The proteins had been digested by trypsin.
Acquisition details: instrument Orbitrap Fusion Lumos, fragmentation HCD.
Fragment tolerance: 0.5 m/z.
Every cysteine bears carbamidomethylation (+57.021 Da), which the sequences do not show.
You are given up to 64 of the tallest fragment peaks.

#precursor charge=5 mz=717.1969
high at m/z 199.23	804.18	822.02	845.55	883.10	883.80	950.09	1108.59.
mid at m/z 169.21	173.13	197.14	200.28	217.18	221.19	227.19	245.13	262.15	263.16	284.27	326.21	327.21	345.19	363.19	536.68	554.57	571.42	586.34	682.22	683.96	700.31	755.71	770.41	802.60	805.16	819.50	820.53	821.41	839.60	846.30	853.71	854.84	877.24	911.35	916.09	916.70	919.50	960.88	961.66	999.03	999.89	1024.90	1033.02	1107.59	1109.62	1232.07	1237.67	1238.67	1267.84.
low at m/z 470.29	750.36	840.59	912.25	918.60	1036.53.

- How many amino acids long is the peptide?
  Peptide length = 32 residues.

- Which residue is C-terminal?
  K, lysine.

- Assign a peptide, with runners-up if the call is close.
  LLFNTFTVLAGEDLKVDVPFIGRPTPAVTWHK - confident, 99%

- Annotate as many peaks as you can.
  199.23,a2
227.19,b2
284.27,y2
571.42,y4 or b5-H2O
755.71,y13 2+
802.60,y21 3+
804.18,y14 2+
819.50,b7-H2O
821.41,y7-NH3 or y22 3+
845.55,y23 3+
853.71,y15 2+
883.10,y24 3+
911.35,y16 2+
918.60,b8-H2O
919.50,b8-NH3
960.88,y17 2+
1024.90,y18 2+
1036.53,y9
1232.07,y22 2+

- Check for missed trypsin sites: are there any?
  It contains 1, located after K15.

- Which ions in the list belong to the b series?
  b2.

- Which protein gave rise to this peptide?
  Titin (TTN, Q8WZ42), residues 23079 to 23110.

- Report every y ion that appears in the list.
  y2, y9, y13, y14, y15, y16, y17, y18, y21, y22, y23 and y24.